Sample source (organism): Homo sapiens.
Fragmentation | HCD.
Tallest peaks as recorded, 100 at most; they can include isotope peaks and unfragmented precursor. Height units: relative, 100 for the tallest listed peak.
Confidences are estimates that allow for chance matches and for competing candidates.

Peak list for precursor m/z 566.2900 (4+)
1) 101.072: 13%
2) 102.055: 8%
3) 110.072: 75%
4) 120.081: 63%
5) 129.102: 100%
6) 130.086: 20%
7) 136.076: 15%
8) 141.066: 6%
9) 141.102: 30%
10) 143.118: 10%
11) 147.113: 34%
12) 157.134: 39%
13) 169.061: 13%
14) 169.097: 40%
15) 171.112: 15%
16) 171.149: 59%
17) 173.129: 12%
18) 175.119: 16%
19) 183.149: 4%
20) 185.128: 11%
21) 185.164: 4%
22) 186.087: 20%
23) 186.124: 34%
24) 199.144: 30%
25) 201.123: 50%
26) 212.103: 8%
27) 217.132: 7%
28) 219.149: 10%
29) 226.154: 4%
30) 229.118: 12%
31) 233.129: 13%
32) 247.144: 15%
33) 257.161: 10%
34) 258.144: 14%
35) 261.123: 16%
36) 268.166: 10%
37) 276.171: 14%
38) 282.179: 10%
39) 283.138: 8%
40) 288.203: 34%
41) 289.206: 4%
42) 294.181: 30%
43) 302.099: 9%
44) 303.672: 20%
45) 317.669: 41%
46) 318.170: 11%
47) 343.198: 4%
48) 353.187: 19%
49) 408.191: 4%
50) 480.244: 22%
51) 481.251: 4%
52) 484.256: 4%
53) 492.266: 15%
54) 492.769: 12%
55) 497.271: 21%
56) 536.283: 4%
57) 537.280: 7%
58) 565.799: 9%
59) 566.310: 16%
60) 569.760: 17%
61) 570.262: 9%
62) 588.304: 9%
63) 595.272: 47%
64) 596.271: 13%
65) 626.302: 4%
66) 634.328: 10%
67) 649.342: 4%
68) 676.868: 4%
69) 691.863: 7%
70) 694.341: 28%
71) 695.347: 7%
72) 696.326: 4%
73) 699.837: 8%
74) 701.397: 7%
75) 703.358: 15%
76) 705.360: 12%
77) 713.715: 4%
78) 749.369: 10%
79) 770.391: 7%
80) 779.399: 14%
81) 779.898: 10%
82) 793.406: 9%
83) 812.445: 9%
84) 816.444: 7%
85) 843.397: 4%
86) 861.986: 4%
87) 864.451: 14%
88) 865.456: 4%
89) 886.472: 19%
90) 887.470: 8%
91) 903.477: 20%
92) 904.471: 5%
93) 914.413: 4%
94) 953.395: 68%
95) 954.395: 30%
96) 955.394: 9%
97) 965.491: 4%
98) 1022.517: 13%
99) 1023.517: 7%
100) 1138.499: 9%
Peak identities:
101.072: imm Q
102.055: imm E
110.072: imm H
120.081: imm F
129.102: y1-H2O
130.086: y1-NH3
136.076: imm Y
141.102: a2
147.113: y1
169.097: b2
268.166: b3
276.171: y2-H2O
294.181: y2
302.099: int(N(deam)GE)
317.669: b6^2+
318.170: b6^2+ isotope
353.187: b7^2+
408.191: int(PYF)
480.244: y4
481.251: y4 isotope
497.271: b5
536.283: int(PYFK)
595.272: y5
596.271: y5 isotope
634.328: b6
649.342: b12^2+
694.341: y6
695.347: y6 isotope
705.360: b7
770.391: y14-H2O^2+
779.399: y14^2+
779.898: y14^2+ isotope
793.406: y7
864.451: y8
865.456: y8 isotope
965.491: b9
1022.517: y10
1023.517: y10 isotope
Assignment: PAVTQHAPYFKGTAVVN(deam)GEFK - 90%
Monoisotopic mass: 2261.1481 Da; Error: -7.6 ppm; Bond coverage: 15 of 20; Measured neutral mass: 2261.131 Da